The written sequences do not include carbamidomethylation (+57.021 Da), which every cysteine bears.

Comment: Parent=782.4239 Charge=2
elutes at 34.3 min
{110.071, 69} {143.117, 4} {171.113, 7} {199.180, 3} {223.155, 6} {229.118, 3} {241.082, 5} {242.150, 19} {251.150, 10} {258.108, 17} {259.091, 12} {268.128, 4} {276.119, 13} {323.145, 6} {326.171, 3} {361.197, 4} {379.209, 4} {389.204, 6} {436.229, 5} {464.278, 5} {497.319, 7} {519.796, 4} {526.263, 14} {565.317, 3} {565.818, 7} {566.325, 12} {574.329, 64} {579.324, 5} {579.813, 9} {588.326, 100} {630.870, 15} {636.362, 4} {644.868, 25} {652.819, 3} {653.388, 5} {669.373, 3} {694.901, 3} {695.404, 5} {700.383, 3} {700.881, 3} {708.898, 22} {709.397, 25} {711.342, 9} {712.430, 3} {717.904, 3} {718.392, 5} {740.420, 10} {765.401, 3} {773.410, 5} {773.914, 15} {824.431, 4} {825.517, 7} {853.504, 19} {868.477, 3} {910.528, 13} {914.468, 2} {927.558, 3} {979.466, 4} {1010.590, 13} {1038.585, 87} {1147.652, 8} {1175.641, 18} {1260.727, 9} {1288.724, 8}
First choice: VAAVRGWIGQHIQE, probability 99%
PTMs: none
Backbone bonds with an ion: 10 of 13
Annotation:
110.071,imm H
143.117,a2
171.113,b2
223.155,internal HI-CO
242.150,b3
251.150,internal HI
258.108,y2-H2O
259.091,y2-NH3
276.119,y2
323.145,internal GQH
379.209,internal QHI
389.204,y3
436.229,internal IGQH
497.319,b5
519.796,b10(2+)
526.263,y4
579.324,b11-H2O(2+)
579.813,b11-NH3(2+)
588.326,b11(2+)
644.868,b12(2+)
700.383,b13-NH3(2+)
700.881,b13-NH3(2+) 13C
708.898,b13(2+)
709.397,b13(2+) 13C
711.342,y6
712.430,a7
740.420,b7
773.914,p-NH3(2+)
824.431,y7
853.504,b8
910.528,b9
1010.590,a10
1038.585,b10
1147.652,a11
1175.641,b11
1260.727,a12
1288.724,b12

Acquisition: The sample: run type: standard. MS2 fragmentation method: HCD. These are synthetic peptides, not a digest.